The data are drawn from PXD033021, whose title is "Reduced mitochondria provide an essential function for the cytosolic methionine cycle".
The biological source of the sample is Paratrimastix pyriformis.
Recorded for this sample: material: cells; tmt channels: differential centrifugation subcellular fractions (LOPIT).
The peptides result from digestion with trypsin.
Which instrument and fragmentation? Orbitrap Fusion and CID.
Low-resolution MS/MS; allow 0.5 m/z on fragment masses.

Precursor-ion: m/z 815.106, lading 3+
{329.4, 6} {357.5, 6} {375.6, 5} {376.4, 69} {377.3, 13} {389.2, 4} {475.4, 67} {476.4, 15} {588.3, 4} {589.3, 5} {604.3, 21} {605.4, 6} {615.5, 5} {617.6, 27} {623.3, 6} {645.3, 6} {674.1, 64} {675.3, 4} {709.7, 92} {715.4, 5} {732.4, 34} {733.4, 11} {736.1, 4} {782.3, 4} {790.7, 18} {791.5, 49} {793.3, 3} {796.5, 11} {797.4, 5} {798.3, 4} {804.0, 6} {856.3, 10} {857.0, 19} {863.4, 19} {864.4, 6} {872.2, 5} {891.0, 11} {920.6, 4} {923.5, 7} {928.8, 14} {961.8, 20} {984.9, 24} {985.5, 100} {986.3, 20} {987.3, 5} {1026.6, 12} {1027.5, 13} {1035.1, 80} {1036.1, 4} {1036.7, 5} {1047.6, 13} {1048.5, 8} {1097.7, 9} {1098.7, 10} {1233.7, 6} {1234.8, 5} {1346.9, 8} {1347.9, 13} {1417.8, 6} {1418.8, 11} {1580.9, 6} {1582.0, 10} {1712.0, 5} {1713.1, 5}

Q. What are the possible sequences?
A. [+229.1629]-VPYTEIDWIAYMQEVK[+229.1629] [99%]

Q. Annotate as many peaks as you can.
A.
b1+ 329.4
y1+ 376.4
y1+ M+1 377.3
y2+ 475.4
y2+ M+1 476.4
b3+ 589.3
y3+ 604.3
y3+ M+1 605.4
b8++ 617.6
b9++ 674.1
b10++ 709.7
y4-NH3+ 715.4
y4+ 732.4
y4+ M+1 733.4
b11++ 790.7
y11-H2O++ 804.0
b12++ 856.3
y5+ 863.4
y5+ M+1 864.4
b13++ 920.6
b14++ 984.9
y6+ 1026.6
b7+ 1047.6
b7+ M+1 1048.5
y7+ 1097.7
b8+ 1233.7
b8+ M+1 1234.8
b10+ 1417.8
b11+ 1580.9
b12+ 1712.0
b12+ M+1 1713.1

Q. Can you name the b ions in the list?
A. b1, b3, b7, b8, b9, b10, b11, b12, b13 and b14.

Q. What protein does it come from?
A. dolichyl-P-Man:Man5GlcNAc2-PP-dolichol alpha-1,3-mannosyltransferase (PAPYR_257, A0ABQ8UV98), residues 42 to 57.